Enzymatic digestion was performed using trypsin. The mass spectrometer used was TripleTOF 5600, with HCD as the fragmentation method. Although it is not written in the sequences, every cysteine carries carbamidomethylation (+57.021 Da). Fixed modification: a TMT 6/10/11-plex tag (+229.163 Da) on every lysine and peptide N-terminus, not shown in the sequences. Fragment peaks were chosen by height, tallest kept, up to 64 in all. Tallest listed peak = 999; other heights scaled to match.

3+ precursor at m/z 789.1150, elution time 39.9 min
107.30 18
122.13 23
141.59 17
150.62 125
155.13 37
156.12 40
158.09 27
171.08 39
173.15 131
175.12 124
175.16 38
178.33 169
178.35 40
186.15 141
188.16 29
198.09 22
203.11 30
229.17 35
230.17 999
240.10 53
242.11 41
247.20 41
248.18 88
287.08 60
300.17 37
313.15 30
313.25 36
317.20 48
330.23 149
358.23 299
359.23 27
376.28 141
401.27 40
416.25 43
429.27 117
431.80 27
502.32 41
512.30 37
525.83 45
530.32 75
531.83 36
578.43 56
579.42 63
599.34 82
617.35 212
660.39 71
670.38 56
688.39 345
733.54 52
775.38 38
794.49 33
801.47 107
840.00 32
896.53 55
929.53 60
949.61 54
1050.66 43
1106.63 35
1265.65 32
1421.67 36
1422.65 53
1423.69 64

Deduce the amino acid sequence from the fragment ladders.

For precursor m/z 789.1150 and charge 3+: neutral mass 2364.323 Da.

The y-ion series, read from the C-terminus, with a start of 19.018 (water plus a proton):
y1 376.28: +357.26 = K(+229.16)
y2 733.54: +357.26 = K(+229.16)
y4 949.61: +216.07 = a gap that may be D + T, or E + S (this step gives no order)
y5 1050.66: +101.05 = T
Spacing between the final y ion and MH+: 1314.67 = a gap, left open

b fragments, read from the N-terminus, starting with one proton (1.007):
b1 358.23: +357.22 = Q with the terminal +229.16
b2 429.27: +71.04 = A
b3 530.32: +101.05 = T
b4 617.35: +87.03 = S
b5 688.39: +71.04 = A
b6 801.47: +113.08 = L/I
b7 929.53: +128.06 = Q

Given the precursor mass, the b ion at 929.53 and the y ion at 1050.66 break bonds that are 386.15 apart: a gap, left open

Result: QATSALQ<gap 386.15>T<gap 216.07>KK, incomplete where a mass is shown. Each L may be isoleucine.

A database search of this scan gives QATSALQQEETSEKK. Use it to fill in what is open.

386.15: QEE, 386.144 by calculation
216.07: SE, 216.075 by calculation
The peptide's calculated mass is 2364.311 Da.

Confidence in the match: almost certain
Annotation: 376.28 y_1, 733.54 y_2, 949.61 y_4, 1050.66 y_5, 525.83 y_5^2, 358.23 b_1, 429.27 b_2, 530.32 b_3, 617.35 b_4, 688.39 b_5, 801.47 b_6, 929.53 b_7, 512.30 b_3-18, 599.34 b_4-18, 670.38 b_5-18, 330.23 a_1, 401.27 a_2, 502.32 a_3, 660.39 a_5, 230.17 whole tag